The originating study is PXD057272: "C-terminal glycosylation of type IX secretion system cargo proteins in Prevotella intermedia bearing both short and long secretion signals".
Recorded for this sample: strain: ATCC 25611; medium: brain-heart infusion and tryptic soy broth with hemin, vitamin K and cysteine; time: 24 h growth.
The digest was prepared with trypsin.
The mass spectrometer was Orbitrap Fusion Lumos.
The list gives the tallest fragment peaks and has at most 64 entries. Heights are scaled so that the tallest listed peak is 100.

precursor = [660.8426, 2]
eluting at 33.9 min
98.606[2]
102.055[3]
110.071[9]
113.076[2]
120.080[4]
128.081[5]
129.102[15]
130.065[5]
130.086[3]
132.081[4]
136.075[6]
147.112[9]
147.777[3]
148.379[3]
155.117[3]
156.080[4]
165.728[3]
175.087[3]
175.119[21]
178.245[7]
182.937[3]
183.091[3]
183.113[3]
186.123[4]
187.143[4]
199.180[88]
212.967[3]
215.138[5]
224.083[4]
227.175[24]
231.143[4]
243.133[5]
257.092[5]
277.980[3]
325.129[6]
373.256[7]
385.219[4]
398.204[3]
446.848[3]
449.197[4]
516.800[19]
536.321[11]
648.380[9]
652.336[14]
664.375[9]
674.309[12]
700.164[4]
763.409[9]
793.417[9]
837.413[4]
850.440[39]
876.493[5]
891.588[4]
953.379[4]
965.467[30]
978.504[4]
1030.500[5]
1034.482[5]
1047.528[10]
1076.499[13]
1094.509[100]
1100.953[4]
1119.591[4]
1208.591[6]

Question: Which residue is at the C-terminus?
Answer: Arginine (R).

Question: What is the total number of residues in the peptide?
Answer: 11 amino acid residues.

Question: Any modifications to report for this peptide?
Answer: No, none.

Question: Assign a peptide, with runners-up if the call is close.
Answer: LIEDGEQYVVR
Reliability: 0.99

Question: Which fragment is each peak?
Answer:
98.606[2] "n/a"
102.055[3] "immonium E"
110.071[9] "n/a"
113.076[2] "n/a"
120.080[4] "n/a"
128.081[5] "n/a"
129.102[15] "n/a"
130.065[5] "n/a"
130.086[3] "n/a"
132.081[4] "n/a"
136.075[6] "immonium Y"
147.112[9] "n/a"
147.777[3] "n/a"
148.379[3] "n/a"
155.117[3] "n/a"
156.080[4] "n/a"
165.728[3] "n/a"
175.087[3] "n/a"
175.119[21] "y(1)"
178.245[7] "n/a"
182.937[3] "n/a"
183.091[3] "n/a"
183.113[3] "n/a"
186.123[4] "n/a"
187.143[4] "n/a"
199.180[88] "a(2)"
212.967[3] "n/a"
215.138[5] "int(IE-CO)"
224.083[4] "n/a"
227.175[24] "b(2)"
231.143[4] "n/a"
243.133[5] "int(IE)"
257.092[5] "n/a"
277.980[3] "n/a"
325.129[6] "n/a"
373.256[7] "y(3)"
385.219[4] "n/a"
398.204[3] "n/a"
446.848[3] "n/a"
449.197[4] "n/a"
516.800[19] "n/a"
536.321[11] "y(4)"
648.380[9] "n/a"
652.336[14] "n/a"
664.375[9] "y(5)"
674.309[12] "n/a"
700.164[4] "n/a"
763.409[9] "n/a"
793.417[9] "y(6)"
837.413[4] "n/a"
850.440[39] "y(7)"
876.493[5] "n/a"
891.588[4] "n/a"
953.379[4] "n/a"
965.467[30] "y(8)"
978.504[4] "n/a"
1030.500[5] "n/a"
1034.482[5] "n/a"
1047.528[10] "n/a"
1076.499[13] "y(9)-H2O"
1094.509[100] "y(9)"
1100.953[4] "n/a"
1119.591[4] "n/a"
1208.591[6] "n/a"
Looks chimeric with: SSDRIDFVGGLR, charge 2, m/z 661.35; its peaks: y(6) 648.38, b(6) 674.31, y(7) 763.41, y(8) 876.49, b(10) 1034.48